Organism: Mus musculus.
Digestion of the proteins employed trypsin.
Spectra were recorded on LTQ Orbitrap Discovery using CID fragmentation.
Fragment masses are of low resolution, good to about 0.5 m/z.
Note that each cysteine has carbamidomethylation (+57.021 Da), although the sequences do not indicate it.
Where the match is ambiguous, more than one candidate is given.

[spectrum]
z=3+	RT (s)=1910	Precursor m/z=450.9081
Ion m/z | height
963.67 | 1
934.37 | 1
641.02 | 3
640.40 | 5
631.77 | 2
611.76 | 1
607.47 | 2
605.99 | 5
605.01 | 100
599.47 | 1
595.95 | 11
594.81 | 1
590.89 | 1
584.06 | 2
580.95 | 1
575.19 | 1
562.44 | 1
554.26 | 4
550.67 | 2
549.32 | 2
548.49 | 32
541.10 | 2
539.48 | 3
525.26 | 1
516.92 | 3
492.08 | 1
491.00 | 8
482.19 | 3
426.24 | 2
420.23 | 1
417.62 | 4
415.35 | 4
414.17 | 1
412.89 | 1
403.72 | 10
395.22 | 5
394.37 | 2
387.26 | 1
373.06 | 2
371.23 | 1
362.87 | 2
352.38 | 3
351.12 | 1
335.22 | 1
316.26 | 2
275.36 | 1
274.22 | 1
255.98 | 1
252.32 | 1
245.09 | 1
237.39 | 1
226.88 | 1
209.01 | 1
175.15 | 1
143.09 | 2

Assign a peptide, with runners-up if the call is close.
AALDFSDAREKK
Conf.: 99%

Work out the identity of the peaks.
b2 = 143.09, y5++ = 316.26, y10+++ = 403.72, y7++ = 417.62, y8++ = 491.00, y9++ = 548.49, y10-H2O++ = 595.95, y10++ = 605.01, y11++ = 640.40

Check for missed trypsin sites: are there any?
2, C-terminal to R9 and K11.

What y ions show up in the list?
y5, y7, y8, y9, y10 and y11.

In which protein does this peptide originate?
Ryanodine receptor 2 (Ryr2, E9Q401), residues 4674 to 4685.